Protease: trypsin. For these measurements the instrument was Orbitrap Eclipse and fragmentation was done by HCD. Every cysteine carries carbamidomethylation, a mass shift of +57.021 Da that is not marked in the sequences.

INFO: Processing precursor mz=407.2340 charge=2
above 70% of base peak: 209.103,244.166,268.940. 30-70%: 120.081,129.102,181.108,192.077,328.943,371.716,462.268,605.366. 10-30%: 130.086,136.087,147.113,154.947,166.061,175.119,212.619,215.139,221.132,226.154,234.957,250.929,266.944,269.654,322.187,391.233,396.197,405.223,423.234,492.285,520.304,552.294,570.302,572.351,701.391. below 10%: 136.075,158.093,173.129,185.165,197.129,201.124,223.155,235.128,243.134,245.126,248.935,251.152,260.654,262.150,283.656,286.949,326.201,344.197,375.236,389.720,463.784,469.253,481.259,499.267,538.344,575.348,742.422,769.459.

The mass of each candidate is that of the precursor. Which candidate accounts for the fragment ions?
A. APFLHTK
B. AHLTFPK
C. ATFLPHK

Option B: AHLTFPK. Match counts for b and y ions: 4 for A, 11 for B and 3 for C.

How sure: 0.99
Labelled peaks: y1 (147.11), y2 (244.17), y3 (391.23), y4 (492.29), y5 (605.37), y6 (742.42), y6^2 (371.72), b2 (209.10), b3 (322.19), b4 (423.23), b5 (570.30), y1-H2O (129.10), y1-NH3 (130.09), y2-H2O (226.15), b4-H2O (405.22), b5-H2O (552.29), a2 (181.11), int. LT-H2O (197.13), int. LT (215.14), int. HL-CO (223.16), int. FP (245.13), int. HL (251.15), int. HLTF (499.27), Imm-F (120.08)